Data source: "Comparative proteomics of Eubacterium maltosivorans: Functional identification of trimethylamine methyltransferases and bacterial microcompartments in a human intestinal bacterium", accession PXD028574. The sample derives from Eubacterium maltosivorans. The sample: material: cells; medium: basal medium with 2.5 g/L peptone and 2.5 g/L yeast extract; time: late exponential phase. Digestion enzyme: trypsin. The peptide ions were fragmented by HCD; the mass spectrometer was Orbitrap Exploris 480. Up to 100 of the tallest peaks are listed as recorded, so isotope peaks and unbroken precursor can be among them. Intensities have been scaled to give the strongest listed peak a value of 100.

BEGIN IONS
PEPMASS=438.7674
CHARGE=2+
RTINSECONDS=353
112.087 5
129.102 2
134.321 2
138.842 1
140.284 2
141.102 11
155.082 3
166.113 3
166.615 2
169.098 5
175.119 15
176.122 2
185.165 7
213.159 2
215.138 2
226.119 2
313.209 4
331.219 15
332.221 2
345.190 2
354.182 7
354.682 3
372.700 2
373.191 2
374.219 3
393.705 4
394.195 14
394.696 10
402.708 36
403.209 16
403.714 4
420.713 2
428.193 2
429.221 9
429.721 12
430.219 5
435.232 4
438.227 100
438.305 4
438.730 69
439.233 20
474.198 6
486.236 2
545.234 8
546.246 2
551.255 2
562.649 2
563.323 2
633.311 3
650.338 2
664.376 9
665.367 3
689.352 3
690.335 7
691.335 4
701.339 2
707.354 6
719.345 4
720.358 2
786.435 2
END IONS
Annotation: Imm-R-NH3 112.09; y1 175.12; y1 iso1 176.12; a2 185.17; b2 213.16; y3 435.23; y4 563.32; y5 664.38
Candidate sequences: {"VITKPYR": "95%"}
Calculated mass: 875.5229 Da; Mass error: -3.0 ppm; Intensity explained: 9%; Cleavages seen: 4 of 6; Protein match: Bh protein (CPZ25_010870, A0A4P9C8B5); Position in protein: 88-94; Organism: Eubacterium maltosivorans; Order taken from the database: V1-I2, P5-Y6